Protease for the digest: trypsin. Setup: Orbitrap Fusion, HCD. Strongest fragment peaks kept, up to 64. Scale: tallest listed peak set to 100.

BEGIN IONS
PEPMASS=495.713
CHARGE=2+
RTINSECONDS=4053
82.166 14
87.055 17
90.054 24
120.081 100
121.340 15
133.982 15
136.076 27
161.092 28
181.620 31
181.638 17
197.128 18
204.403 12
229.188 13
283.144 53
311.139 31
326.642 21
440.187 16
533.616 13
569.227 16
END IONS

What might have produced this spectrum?
FYEEFNAA (confident)

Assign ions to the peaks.
87.055 imm. N; 90.054 y1; 120.081 imm. F; 136.076 imm. Y; 161.092 y2; 283.144 a2; 311.139 b2; 440.187 b3; 569.227 b4

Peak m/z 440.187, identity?
The peak at m/z 440.187 is assigned to b3, which represents the first 3 residues (FYE), charge 1+.

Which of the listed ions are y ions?
y1 and y2.

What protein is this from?
Superoxide dismutase [Fe] 1, chloroplastic (FSD1, P21276), residues 120 to 127 (shared; other genes: 1).

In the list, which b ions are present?
b2, b3 and b4.